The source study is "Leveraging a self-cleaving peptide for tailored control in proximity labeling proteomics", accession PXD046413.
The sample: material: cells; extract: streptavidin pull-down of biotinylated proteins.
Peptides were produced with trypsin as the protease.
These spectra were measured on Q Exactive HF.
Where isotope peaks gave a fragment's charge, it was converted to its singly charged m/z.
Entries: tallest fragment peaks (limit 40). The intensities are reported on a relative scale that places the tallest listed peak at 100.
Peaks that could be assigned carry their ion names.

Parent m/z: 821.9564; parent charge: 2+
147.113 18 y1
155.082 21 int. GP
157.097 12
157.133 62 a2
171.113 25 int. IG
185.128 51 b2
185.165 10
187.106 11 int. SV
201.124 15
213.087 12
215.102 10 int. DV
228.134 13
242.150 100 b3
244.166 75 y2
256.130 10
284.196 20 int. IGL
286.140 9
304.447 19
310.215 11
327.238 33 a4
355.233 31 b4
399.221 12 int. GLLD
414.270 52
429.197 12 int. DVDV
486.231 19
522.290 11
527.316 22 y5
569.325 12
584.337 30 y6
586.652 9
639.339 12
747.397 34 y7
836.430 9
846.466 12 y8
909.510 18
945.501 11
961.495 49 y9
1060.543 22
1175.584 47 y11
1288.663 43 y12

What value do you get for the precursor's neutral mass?
1641.898 Da, which is the difference m/z − 1.00728 multiplied by 2.

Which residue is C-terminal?
Lysine, K.

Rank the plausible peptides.
  AIGLLDVDVYGPSVPK (confidence 99%)

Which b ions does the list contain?
b2, b3 and b4.

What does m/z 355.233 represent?
Identity of m/z 355.233: b4 - the first 4 residues (AIGL), charge 1+.

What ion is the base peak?
The identity of the m/z 242.150 peak is b3: the first 3 residues (AIG), charge 1+.